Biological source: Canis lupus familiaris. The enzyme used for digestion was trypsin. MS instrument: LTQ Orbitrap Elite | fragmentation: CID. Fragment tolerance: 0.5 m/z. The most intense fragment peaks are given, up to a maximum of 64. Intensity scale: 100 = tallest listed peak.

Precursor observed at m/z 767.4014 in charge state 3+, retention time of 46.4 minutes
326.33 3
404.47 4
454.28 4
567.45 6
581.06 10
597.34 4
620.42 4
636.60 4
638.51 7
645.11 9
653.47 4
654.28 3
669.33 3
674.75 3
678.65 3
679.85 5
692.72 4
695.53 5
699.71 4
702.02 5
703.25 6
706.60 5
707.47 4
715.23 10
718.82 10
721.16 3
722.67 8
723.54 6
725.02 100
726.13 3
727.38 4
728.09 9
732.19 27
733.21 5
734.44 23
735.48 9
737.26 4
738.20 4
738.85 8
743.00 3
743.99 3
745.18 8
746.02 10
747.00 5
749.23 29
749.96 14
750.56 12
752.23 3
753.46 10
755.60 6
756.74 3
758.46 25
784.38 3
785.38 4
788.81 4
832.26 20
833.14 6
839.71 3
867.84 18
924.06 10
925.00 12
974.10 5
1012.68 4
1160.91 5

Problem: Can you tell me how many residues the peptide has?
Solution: Residues: 21.

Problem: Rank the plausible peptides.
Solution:
1. GAPEVIASLC(pam)KPETVPVDFEK (confidence 0.90)

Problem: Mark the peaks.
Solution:
y10++ 581.06
y11++ 645.11
y12++ 732.19
y15++ 867.84
y16++ 924.06
b5 454.28
y19+++ or b8 725.02
b14++ or y6 734.44
b16++ or y14++ 832.26